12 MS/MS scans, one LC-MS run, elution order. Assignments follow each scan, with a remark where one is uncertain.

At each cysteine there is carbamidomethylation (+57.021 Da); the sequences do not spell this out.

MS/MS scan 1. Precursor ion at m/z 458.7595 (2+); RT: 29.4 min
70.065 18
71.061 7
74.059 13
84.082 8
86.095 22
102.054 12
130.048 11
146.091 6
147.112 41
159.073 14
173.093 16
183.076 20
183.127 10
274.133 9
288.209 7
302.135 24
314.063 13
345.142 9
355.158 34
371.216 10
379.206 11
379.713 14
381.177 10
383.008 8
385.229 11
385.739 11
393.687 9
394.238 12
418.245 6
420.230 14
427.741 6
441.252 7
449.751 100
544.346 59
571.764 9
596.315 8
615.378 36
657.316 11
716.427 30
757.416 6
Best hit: unknown

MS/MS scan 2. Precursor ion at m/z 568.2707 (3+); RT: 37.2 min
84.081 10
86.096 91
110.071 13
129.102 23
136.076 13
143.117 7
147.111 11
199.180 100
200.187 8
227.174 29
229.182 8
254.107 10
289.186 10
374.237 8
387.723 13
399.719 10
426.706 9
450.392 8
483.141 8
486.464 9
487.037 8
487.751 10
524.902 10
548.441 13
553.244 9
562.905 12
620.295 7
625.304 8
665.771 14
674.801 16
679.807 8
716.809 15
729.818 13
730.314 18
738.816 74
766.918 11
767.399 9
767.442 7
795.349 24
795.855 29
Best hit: LLEQDN(deam)HDLGYDAAK
ID confidence: 35%
Competing matches: LLEQ(deam)DNHDLGYDAAK [15%]
Peaks accounted for, taking the likeliest candidate: 84.081 K-NH3 immonium, 86.096 L/I immonium, 110.071 H immonium, 129.102 y1-H2O, 136.076 Y immonium, 147.111 y1, 199.180 a2, 227.174 b2, 289.186 y3, 426.706 y8²⁺, 483.141 int. DN(deam)HD, 665.771 y12-NH3²⁺, 729.818 y13-H2O²⁺, 730.314 y13-NH3²⁺, 738.816 y13²⁺, 795.349 y14²⁺, 795.855 y14²⁺ 13C

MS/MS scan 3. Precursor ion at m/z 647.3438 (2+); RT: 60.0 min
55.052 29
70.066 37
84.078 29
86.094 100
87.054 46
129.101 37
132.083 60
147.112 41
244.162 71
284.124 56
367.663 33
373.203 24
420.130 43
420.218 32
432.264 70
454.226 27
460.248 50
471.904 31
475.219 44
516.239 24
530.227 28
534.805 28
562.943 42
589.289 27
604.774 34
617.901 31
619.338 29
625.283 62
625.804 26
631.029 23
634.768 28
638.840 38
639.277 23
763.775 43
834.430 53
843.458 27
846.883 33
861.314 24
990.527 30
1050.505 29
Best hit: no confident match

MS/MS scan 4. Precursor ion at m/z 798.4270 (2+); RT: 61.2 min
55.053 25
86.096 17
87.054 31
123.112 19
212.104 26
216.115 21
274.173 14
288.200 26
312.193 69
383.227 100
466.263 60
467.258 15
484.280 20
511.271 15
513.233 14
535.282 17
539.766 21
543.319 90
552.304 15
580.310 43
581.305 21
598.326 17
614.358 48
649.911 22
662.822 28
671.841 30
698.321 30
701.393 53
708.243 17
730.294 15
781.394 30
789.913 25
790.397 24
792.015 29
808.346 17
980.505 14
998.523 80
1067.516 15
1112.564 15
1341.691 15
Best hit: (fo)-IIGATNPAESAPGTIR
ID confidence: 90%
Error: +5.0 ppm
Peaks accounted for: 86.096 L/I immonium, 87.054 N immonium, 212.104 int. NP, 288.200 y2, 312.193 b3, 383.227 b4, 466.263 b5-H2O, 484.280 b5, 543.319 y5, 580.310 b6-H2O, 598.326 b6, 614.358 y6, 662.822 y14-NH3²⁺, 701.393 y7, 789.913 parent-NH3²⁺, 980.505 y10-H2O, 998.523 y10, 1112.564 y11, 1341.691 y14

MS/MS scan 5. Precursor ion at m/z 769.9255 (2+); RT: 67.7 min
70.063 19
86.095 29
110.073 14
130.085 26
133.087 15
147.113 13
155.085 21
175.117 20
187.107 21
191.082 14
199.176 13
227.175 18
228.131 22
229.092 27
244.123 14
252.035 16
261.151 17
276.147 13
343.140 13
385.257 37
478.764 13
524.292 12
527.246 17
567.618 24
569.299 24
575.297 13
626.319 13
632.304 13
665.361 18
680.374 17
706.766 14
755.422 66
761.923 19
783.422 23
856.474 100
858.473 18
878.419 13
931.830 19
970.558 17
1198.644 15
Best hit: LLNN(deam)NITPCLPLR
ID confidence: 30%
Competing matches: LLN(deam)NNITPCLPLR [25%]; LLNNNITPCLPLR with an M+1 precursor [20%]; LLNNN(deam)ITPCLPLR [10%]
Peaks accounted for, taking the likeliest candidate: 70.063 P immonium, 86.095 L/I immonium, 175.117 y1, 227.175 b2, 385.257 y3, 665.361 b6-H2O, 755.422 y6, 856.474 y7, 1198.644 y10

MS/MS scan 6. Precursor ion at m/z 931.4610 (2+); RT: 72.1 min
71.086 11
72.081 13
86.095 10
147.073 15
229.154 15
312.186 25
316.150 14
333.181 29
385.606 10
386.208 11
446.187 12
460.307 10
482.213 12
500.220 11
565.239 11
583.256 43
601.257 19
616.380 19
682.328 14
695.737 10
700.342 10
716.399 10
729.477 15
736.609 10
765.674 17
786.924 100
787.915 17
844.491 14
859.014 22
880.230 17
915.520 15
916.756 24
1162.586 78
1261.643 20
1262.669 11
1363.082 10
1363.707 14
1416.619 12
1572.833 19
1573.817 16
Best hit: no confident match

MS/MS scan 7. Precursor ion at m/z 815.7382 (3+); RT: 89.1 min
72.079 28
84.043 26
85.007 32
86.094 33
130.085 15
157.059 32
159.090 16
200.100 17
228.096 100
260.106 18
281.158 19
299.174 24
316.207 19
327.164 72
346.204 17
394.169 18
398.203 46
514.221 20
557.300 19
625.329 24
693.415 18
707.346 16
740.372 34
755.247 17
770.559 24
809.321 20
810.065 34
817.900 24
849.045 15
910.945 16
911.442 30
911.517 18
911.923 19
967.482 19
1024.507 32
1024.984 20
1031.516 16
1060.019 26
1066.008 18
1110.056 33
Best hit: (fo)-QAVANLWIEVEAHHFDPNAQK
ID confidence: 40%
Peaks accounted for: 72.079 V immonium, 84.043 E-H2O immonium, 86.094 L/I immonium, 130.085 y1-NH3, 157.059 b1, 159.090 W immonium, 200.100 a2, 228.096 b2, 299.174 a3, 327.164 b3, 346.204 y3, 398.203 b4, 557.300 y5, 625.329 b6, 810.065 parent-NH3³⁺, 817.900 y14²⁺, 910.945 y15²⁺, 911.442 y15²⁺ 13C, 967.482 y16²⁺, 1024.507 y17²⁺, 1060.019 y18²⁺

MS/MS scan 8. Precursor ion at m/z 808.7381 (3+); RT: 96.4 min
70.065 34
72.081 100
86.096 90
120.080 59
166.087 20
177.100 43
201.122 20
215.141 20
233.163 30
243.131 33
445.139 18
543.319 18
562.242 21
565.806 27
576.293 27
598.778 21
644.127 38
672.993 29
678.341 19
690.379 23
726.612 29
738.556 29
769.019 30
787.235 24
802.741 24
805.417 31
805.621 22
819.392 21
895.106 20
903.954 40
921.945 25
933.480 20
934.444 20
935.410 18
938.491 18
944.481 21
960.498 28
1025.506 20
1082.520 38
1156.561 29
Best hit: unidentified

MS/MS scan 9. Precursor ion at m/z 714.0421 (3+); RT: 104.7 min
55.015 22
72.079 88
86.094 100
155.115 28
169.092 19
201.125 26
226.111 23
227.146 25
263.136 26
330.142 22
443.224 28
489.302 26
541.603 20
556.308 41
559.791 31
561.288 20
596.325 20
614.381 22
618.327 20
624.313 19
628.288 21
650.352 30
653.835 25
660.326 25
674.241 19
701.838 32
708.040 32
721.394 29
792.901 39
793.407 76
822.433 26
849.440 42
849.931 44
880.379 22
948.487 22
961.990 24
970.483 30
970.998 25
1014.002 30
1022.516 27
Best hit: LSNQLGLEAAVEATAEFLNK with a sodium ion in place of a proton (+21.982 Da) (unlocalised)
ID confidence: 90%
Peaks accounted for: 72.079 V immonium, 86.094 L/I immonium, 201.125 b2, 330.142 int. SNQ, 443.224 b4, 556.308 b5, 561.288 y10²⁺, 650.352 y5, 708.040 parent-H2O³⁺, 721.394 y6, 792.901 y15²⁺, 822.433 y7, 849.440 y16²⁺, 948.487 b9, 961.990 y18-NH3²⁺, 970.483 y18²⁺, 1014.002 y19²⁺, 1022.516 y9

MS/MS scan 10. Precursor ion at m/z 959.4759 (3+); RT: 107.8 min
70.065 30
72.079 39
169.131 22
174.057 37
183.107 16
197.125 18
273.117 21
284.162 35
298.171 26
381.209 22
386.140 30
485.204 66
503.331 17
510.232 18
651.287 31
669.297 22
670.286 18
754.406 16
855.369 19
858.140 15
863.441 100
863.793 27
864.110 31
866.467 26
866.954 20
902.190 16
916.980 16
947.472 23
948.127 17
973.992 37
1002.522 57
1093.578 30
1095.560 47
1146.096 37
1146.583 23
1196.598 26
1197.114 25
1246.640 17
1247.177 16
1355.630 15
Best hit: (fo)-MDPVTTWANTPLDVVDPEIHDLIEK
ID confidence: 10%
Competing matches: MDPVT(fo)TWANTPLDVVDPEIHDLIEK [10%]; MDPVTT(fo)WANTPLDVVDPEIHDLIEK [10%]
Peaks accounted for, taking the likeliest candidate: 70.065 P immonium, 72.079 V immonium, 754.406 y6, 866.467 y15²⁺, 916.980 y16²⁺, 973.992 y17²⁺, 1093.578 y9, 1355.630 b12

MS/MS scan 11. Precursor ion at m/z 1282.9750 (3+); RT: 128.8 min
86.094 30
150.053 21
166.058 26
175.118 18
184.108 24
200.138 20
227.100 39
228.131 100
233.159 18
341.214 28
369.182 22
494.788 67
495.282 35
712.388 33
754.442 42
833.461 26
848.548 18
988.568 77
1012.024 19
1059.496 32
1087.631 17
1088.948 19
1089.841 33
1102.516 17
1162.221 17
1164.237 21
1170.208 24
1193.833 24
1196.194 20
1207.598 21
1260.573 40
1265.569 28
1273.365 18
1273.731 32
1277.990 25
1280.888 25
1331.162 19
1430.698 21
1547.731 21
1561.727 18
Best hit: NIQTCLEEAFTPFGISDWNSLFWVPHPGGAAILR with an M+3 precursor
ID confidence: 50%
Peaks accounted for: 86.094 L/I immonium, 175.118 y1, 200.138 a2, 228.131 b2, 494.788 y10²⁺, 754.442 y8, 988.568 y10, 1059.496 b9, 1087.631 y11, 1273.731 y12

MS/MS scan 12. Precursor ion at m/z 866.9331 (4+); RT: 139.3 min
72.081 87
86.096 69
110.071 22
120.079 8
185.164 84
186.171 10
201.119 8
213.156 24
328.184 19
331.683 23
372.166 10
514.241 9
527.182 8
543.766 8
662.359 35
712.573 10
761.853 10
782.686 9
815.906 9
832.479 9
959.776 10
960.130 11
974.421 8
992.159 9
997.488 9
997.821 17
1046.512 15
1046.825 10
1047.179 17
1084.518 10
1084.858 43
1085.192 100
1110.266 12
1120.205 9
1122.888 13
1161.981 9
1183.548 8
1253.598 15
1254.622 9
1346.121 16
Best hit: VLDFLSFHPESMLTFAWLFDDVGIPINYR + a sodium ion in place of a proton (+21.982 Da) (site open)
ID confidence: 40%
Peaks accounted for: 72.081 V immonium, 86.096 L/I immonium, 110.071 H immonium, 120.079 F immonium, 185.164 a2, 213.156 b2, 328.184 b3, 331.683 y5²⁺, 372.166 int. SFH, 662.359 y5, 832.479 y7, 959.776 y24³⁺, 997.488 y25³⁺, 997.821 y25³⁺ 13C, 1046.512 y26³⁺, 1084.858 y27³⁺, 1085.192 y27³⁺ 13C, 1183.548 y10, 1253.598 y21²⁺, 1254.622 b11-H2O

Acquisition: In terms of species, the sample is from Morus alba. Digestion: trypsin. The mass spectrometer used was 6550 iFunnel Q-TOF LC/MS, with CID as the fragmentation method.